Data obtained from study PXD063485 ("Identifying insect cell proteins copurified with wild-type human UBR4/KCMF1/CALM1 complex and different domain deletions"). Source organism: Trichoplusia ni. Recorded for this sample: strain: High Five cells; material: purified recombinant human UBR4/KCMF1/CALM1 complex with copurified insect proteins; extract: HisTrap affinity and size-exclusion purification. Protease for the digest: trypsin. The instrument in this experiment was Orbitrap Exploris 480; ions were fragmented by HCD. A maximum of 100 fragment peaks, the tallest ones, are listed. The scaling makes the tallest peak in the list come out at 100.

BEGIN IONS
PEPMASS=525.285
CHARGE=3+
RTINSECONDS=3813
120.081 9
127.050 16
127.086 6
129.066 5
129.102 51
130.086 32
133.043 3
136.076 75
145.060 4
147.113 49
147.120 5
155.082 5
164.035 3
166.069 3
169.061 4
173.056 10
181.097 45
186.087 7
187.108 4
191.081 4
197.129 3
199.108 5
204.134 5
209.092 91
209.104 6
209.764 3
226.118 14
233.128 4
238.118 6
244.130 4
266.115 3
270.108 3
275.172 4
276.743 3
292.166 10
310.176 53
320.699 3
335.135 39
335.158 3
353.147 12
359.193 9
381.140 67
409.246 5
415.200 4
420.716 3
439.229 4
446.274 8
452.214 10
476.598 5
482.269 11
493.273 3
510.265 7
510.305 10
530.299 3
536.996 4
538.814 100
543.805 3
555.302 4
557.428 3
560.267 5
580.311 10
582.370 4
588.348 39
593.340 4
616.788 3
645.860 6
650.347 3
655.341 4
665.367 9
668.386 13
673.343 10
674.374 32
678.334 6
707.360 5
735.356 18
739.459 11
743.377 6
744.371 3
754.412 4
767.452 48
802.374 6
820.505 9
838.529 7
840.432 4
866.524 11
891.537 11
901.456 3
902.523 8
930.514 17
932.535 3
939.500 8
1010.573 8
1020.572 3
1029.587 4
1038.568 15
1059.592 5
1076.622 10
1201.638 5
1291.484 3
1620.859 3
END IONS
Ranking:
- EPGDVGQAARALVYK (0.90)
Mods: none | Monoisotopic mass: 1572.8260 Da | Intensity explained: 58% | Cleavages seen: 11 of 14 | From protein: Transcription elongation factor B polypeptide 3-like isoform X1 (LOC113496831, A0A7E5VUI4) | Location: 57-71
Explained peaks:
mz,ion
127.086,int(PG-28)
129.102,y1-18
130.086,y1-17
136.076,immonium Y
145.060,int(GD-28)
147.113,y1
155.082,int(PG)
173.056,int(GD)
186.087,int(GQ)
199.108,a2
209.092,b2-18
266.115,b3-18
270.108,int(PGD)
292.166,y2-18
310.176,y2
381.140,b4-18
409.246,y3
446.274,y8^2
482.269,y14^3
510.305,y9^2
530.299,y10-17^2
538.814,y10^2
588.348,y11^2
645.860,y12^2
665.367,y13-18^2
674.374,y13^2
820.505,y7
891.537,y8
1059.592,y10-17
1076.622,y10